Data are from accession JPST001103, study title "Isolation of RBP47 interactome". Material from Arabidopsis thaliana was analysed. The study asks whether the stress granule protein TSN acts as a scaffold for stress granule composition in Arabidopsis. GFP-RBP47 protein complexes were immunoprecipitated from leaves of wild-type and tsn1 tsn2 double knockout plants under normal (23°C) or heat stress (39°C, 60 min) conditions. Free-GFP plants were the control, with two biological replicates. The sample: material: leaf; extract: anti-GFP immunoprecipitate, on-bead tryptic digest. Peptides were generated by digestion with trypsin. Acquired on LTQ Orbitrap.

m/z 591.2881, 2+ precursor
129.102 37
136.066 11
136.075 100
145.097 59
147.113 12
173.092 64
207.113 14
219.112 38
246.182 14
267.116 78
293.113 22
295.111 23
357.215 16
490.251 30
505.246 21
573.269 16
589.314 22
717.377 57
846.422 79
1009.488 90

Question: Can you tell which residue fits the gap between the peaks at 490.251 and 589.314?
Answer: The spacing of 99.063 matches valine (V), whose residue mass is 99.068.

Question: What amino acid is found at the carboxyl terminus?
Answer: K (lysine).

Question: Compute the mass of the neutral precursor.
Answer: 1180.562 Da, found by subtracting 1.00728 from the m/z and multiplying the difference by 2.

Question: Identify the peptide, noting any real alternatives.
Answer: TAYEQVDEVK
P(correct): 0.99

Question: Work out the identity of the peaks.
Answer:
m/z 129.102: y1-H2O
m/z 136.075: Y immonium
m/z 145.097: a2
m/z 147.113: y1
m/z 173.092: b2
m/z 246.182: y2
m/z 293.113: int(YE)
m/z 357.215: y3-H2O
m/z 490.251: y4
m/z 505.246: y8(2+)
m/z 589.314: y5
m/z 717.377: y6
m/z 846.422: y7
m/z 1009.488: y8

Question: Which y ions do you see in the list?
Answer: y1, y2, y4, y5, y6, y7 and y8.

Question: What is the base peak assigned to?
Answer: m/z 136.075 corresponds to Y immonium, i.e. the immonium ion of tyrosine.

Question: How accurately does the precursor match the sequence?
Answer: Theoretical m/z = 591.2879, thus error = +0.4 ppm.

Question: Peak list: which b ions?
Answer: b2.